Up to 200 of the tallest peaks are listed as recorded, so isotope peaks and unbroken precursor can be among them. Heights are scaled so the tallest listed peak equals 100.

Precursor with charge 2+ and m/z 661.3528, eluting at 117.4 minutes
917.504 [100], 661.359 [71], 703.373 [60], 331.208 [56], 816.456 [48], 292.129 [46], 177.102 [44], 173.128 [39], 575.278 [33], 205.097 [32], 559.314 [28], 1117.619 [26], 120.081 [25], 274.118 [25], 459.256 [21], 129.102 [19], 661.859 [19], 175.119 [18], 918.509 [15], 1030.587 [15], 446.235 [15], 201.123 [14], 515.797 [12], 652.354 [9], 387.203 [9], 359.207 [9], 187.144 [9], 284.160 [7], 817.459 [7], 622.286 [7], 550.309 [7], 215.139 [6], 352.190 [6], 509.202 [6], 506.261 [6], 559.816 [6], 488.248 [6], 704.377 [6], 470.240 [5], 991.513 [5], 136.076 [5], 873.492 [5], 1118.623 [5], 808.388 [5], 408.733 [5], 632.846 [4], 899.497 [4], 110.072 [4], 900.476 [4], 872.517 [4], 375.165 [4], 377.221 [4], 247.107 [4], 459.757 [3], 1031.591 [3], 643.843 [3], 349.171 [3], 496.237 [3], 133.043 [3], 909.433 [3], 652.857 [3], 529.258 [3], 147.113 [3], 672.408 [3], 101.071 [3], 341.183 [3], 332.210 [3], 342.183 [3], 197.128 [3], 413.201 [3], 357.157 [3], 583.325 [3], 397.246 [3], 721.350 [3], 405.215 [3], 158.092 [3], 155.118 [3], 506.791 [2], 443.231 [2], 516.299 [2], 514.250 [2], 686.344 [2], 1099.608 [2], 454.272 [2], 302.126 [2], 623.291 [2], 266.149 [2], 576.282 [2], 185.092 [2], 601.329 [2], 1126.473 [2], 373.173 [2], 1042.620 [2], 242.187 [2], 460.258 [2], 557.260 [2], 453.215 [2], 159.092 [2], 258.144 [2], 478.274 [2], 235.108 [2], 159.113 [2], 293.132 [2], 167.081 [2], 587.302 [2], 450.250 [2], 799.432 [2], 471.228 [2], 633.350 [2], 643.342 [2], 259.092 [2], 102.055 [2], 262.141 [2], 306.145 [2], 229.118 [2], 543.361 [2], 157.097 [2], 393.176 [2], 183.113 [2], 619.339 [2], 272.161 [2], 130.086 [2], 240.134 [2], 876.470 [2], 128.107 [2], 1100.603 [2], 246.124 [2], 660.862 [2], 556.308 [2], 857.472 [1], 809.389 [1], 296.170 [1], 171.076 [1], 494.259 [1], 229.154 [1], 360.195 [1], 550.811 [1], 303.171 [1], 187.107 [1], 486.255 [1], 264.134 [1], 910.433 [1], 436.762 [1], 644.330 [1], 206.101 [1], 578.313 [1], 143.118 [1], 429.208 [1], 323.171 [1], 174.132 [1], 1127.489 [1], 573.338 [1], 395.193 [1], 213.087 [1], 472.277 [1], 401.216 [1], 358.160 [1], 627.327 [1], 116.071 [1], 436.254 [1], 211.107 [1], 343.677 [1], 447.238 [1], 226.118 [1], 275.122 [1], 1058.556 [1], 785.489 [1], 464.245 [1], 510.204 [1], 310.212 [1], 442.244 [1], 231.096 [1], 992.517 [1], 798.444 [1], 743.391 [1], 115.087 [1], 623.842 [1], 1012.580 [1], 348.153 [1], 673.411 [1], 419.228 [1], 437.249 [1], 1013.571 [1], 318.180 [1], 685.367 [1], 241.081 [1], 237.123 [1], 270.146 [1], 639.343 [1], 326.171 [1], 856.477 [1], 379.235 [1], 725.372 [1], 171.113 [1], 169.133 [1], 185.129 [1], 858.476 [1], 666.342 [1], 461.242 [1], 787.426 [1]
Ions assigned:
* 175.119 = y(1)
* 331.208 = y(3)
* 446.235 = y(4)
* 575.278 = y(5)
* 703.373 = y(6)
* 352.190 = y(6)²⁺
* 816.456 = y(7)
* 408.733 = y(7)²⁺
* 917.504 = y(8)
* 459.256 = y(8)²⁺
* 1030.587 = y(9)
* 515.797 = y(9)²⁺
* 1117.619 = y(10)
* 559.314 = y(10)²⁺
* 632.846 = y(11)²⁺
* 205.097 = b(2)
* 292.129 = b(3)
* 405.215 = b(4)
* 506.261 = b(5)
* 619.339 = b(6)
* 991.513 = b(9)
* 158.092 = y(1)-NH3
* 429.208 = y(4)-NH3
* 685.367 = y(6)-H2O
* 686.344 = y(6)-NH3
* 343.677 = y(6)-NH3²⁺
* 798.444 = y(7)-H2O
* 799.432 = y(7)-NH3
* 899.497 = y(8)-H2O
* 900.476 = y(8)-NH3
* 450.250 = y(8)-H2O²⁺
* 1012.580 = y(9)-H2O
* 1013.571 = y(9)-NH3
* 506.791 = y(9)-H2O²⁺
* 1099.608 = y(10)-H2O
* 550.309 = y(10)-H2O²⁺
* 623.842 = y(11)-H2O²⁺
* 274.118 = b(3)-H2O
* 387.203 = b(4)-H2O
* 488.248 = b(5)-H2O
* 601.329 = b(6)-H2O
* 177.102 = a(2)
* 264.134 = a(3)
* 377.221 = a(4)
* 652.354 = prec-H2O²⁺
* 661.359 = prec²⁺
* 129.102 = internal GV-CO
* 157.097 = internal GV
* 173.128 = internal SI-CO
* 183.113 = internal SI-H2O
* 187.144 = internal IT-CO
* 197.128 = internal IT-H2O
* 201.123 = internal SI
* 215.139 = internal IT
* 235.108 = internal FS
* 240.134 = internal KE-H2O
* 242.187 = internal LK
* 258.144 = internal KE
* 373.173 = internal KED
* 472.277 = internal TLKE
* 486.255 = internal LKED
* 102.055 = Imm-E
* 120.081 = Imm-F
* 174.132 = internal SI-CO 13C
* 206.101 = b(2) 13C
* 275.122 = b(3)-H2O 13C
* 293.132 = b(3) 13C
* 332.210 = y(3) 13C
* 447.238 = y(4) 13C
* 459.757 = y(8)²⁺ 13C
* 460.258 = y(8)²⁺ 13C2
* 516.299 = y(9)²⁺ 13C
* 550.811 = y(10)-H2O²⁺ 13C
* 559.816 = y(10)²⁺ 13C
* 576.282 = y(5) 13C
* 633.350 = y(11)²⁺ 13C
* 652.857 = prec-H2O²⁺ 13C
* 661.859 = prec²⁺ 13C
* 704.377 = y(6) 13C
* 817.459 = y(7) 13C
* 918.509 = y(8) 13C
* 992.517 = b(9) 13C
* 1031.591 = y(9) 13C
* 1100.603 = y(10)-H2O 13C
* 1118.623 = y(10) 13C
Interpretation: GFSITLKEDGVR
ID confidence: high
Also possible: none found
Formula: C58H96N16O19
Theoretical neutral mass: 1320.7038 Da
Error: -9.6 ppm
Intensity explained: 80%
Cleavages seen: 10 of 11
Observed mass: 1320.691 Da

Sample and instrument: Material from Mus musculus was analysed. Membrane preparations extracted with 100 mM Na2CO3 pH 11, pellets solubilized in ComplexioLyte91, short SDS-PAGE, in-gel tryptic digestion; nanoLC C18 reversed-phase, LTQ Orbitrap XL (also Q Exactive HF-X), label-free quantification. The sample: genotype: wild type; material: heart; extract: integral membrane fraction (carbonate-extracted); time: adult. Enzyme used for proteolysis: trypsin.